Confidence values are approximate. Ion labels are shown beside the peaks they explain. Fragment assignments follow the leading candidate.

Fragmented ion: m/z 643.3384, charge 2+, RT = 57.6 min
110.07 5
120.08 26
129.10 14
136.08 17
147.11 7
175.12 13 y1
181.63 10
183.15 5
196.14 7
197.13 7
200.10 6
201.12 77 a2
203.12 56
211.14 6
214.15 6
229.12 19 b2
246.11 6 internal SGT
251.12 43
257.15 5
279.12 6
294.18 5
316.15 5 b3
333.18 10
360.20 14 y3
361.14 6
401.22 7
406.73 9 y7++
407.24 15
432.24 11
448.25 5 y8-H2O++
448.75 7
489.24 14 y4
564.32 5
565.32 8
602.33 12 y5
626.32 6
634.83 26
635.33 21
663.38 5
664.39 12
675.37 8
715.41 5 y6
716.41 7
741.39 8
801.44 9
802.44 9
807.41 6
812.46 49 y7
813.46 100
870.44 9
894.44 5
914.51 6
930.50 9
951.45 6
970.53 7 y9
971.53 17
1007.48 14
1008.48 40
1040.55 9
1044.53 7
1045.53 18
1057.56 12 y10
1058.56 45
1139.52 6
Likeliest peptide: DISGTPLIEGQR
Match probability: 0.99
PTMs: none
Elemental formula: C54H92N16O20
Theoretical neutral mass: 1284.6674 Da
Matched intensity: 26%
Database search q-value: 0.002
Neutral mass: 1284.662 Da
Peptide ends: one end was not made by the enzyme

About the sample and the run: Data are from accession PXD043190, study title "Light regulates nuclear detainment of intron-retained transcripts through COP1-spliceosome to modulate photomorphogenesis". Sample species: Arabidopsis thaliana. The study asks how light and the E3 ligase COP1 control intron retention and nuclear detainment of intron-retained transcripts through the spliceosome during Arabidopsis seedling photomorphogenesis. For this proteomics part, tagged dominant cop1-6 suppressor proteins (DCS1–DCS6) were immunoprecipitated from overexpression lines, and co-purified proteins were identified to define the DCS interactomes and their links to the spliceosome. Protein digestion was performed with trypsin. Note that the data were acquired on Orbitrap Fusion with HCD fragmentation.